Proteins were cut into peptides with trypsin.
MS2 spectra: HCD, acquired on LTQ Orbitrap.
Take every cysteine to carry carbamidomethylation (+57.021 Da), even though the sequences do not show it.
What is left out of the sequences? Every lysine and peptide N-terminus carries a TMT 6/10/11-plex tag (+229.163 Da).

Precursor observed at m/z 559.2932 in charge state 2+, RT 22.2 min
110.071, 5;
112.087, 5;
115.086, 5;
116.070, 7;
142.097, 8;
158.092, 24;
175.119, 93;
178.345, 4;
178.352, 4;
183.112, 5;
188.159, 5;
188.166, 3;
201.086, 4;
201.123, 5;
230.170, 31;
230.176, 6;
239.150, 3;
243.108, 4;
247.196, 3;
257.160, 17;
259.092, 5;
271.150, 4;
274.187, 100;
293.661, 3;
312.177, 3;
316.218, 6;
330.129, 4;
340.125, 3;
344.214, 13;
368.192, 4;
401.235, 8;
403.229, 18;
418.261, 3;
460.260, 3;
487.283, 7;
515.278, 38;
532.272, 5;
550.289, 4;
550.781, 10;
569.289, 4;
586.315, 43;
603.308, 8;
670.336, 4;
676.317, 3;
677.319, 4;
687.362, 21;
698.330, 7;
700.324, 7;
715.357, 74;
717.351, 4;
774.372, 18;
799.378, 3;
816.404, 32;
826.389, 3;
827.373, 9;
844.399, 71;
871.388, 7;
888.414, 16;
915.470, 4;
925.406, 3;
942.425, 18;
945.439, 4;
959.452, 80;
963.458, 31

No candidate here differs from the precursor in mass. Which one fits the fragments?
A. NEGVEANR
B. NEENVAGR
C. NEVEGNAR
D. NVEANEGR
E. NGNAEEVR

Chosen: E (NGNAEEVR). A count of matched b and y ions gives 3 for A, 3 for B, 3 for C, 3 for D and 13 for E.

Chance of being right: 99%
Peak assignments: 112.09 R-NH3 immonium; 158.09 y1-NH3; 175.12 y1; 201.09 AE internal; 230.17 intact tag; 243.11 GNA internal; 257.16 y2-NH3; 259.09 EE internal; 274.19 y2; 316.22 a1; 330.13 AEE internal; 344.21 b1; 401.24 b2; 403.23 y3; 487.28 a3; 515.28 b3; 532.27 y4; 550.29 p-H2O++; 550.78 p-NH3++; 569.29 b4-NH3; 586.32 b4; 603.31 y5; 687.36 a5; 698.33 b5-NH3; 700.32 y6-NH3; 715.36 b5; 717.35 y6; 774.37 y7; 816.40 a6; 826.39 b6-H2O; 827.37 b6-NH3; 844.40 b6